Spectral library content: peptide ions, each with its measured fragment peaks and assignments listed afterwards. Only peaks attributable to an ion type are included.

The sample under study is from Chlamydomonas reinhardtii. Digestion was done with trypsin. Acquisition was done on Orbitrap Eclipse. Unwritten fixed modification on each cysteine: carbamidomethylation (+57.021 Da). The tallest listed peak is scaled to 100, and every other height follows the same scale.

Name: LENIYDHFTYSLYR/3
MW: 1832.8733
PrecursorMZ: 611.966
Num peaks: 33
175.119 6 y1
200.139 24 internal-NI-CO
215.139 73 a2
228.134 6 internal-NI
243.134 52 b2
244.093 6 internal-EN
253.093 4 internal-DH
357.177 17 b3
416.157 6 internal-YDH
538.299 13 y4
543.772 12 y8(2+)
544.274 15 y8(2+)+i
601.285 8 y9(2+)
601.786 10 y9(2+)+i
605.962 6 precursor-H2O(3+)
606.293 8 precursor-NH3(3+)
673.811 7 y10-H2O(2+)
682.817 39 y10(2+)
701.362 14 y5
739.359 20 y11(2+)
787.376 5 y12-H2O(2+)
787.868 15 y12-NH3(2+)
796.381 74 y12(2+)
796.882 100 y12(2+)+i
802.409 34 y6
851.896 9 y13-H2O(2+)
852.396 22 y13-NH3(2+)
860.901 41 y13(2+)
949.478 30 y7
1086.539 15 y8
1201.561 12 y9
1364.626 15 y10
1365.629 17 y10+i
Confidence: firm

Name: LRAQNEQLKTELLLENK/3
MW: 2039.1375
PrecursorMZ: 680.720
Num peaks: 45
199.181 9 internal-LL-CO
227.175 9 internal-LL
231.097 15 internal-TE
242.186 9 internal-LK
243.134 9 internal-EL
244.129 24 y2-NH3
253.165 9 b2-NH3
261.155 68 y2
344.181 19 internal-TEL
348.177 7 b6-NH3(2+)
356.689 11 b6(2+)
372.188 20 y3-H2O
390.199 20 y3
420.719 15 b7(2+)
457.265 16 internal-TELL
469.288 15 b4
472.277 9 internal-LKTE
503.283 13 y4
583.330 15 b5
591.834 35 b10(2+)
616.366 14 y5
655.888 8 y11-H2O(2+)
656.354 17 b11(2+)
656.382 8 y11-NH3(2+)
674.716 25 precursor-H2O(3+)
675.048 50 precursor-NH3(3+)
684.378 10 a6
712.374 43 b6
712.896 34 b12(2+)
729.451 20 y6
760.433 16 b13-H2O(2+)
769.438 48 b13(2+)
825.980 24 b14(2+)
840.431 72 b7
858.492 28 y7
885.984 8 y15(2+)
886.483 10 y15(2+)+i
890.502 38 b15(2+)
925.521 45 a8
936.493 8 b8-NH3
953.516 100 b8
959.540 69 y8
1081.611 31 b9
1087.635 28 y9
1200.718 11 y10
Confidence: firm